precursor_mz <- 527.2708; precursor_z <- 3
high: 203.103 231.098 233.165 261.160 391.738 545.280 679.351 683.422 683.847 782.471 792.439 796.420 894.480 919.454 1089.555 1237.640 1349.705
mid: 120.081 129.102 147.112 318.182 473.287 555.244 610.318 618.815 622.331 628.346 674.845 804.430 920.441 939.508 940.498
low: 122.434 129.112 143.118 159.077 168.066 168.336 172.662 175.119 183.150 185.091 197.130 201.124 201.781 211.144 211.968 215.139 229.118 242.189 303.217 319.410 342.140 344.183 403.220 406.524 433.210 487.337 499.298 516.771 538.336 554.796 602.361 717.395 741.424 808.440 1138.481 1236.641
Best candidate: TELFGLDSDDALRK
Confidence in the match: 99%
Formula: C68H110N18O25
Error: +1.0 ppm
Bond coverage: 11 of 13
Source protein: Vesicle transport protein USE1 (LOC113504532, A0A7E5WPT2)
Neutral mass: 1578.791 Da
Identified fragments: 120.081 (imm(F)), 129.102 (y(1)-18), 147.112 (y(1)), 203.103 (a(2)), 231.098 (b(2)), 303.217 (y(2)), 318.182 (int LFG), 344.183 (b(3)), 433.210 (int FGLD), 487.337 (y(4)), 516.771 (y(9)^2), 545.280 (y(10)^2), 602.361 (y(5)), 618.815 (y(11)^2), 717.395 (y(6)), 804.430 (y(7)), 919.454 (y(8)), 1089.555 (y(10)), 1236.641 (y(11)), 1349.705 (y(12))

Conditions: The study's record names Spodoptera frugiperda and Trichoplusia ni. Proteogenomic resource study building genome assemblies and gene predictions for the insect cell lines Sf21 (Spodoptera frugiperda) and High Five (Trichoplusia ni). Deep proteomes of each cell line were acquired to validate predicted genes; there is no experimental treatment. Digestion was done with trypsin. Peaks come from MaxQuant's processed lists, in which most multiply charged fragments are given as 1+.